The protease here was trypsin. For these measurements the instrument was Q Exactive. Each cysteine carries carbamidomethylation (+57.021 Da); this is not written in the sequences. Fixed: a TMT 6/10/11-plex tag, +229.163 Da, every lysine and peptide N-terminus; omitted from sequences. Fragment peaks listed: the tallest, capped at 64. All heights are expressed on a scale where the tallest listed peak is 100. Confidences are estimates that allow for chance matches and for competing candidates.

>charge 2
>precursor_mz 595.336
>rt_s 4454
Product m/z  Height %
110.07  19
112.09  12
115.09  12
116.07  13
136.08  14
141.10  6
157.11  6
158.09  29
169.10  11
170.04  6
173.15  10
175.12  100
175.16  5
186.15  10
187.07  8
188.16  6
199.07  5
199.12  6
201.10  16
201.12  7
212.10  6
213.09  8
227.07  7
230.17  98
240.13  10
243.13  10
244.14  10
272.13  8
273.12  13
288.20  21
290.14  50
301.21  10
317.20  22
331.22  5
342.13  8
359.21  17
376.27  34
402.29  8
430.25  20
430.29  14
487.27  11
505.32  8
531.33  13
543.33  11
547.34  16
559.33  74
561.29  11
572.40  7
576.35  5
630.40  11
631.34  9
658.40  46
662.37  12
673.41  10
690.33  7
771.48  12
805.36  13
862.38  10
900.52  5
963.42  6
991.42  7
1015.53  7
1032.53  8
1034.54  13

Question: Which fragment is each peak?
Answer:
175.12  y1 +R
290.14  y2 +N[Deamidated]
631.34  y5 +VIE
317.20  b1 +S
430.29  b2 +I
559.33  b3 +E
658.40  b4 +V
771.48  b5 +I
900.52  b6 +E
157.11  y1-18
158.09  y1-17
272.13  y2-18
273.12  y2-17
402.29  a2
531.33  a3
630.40  a4
112.09  immonium R-17
230.17  intact tag

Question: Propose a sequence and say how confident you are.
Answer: SIEVIEN[Deamidated]R - almost certain, 99%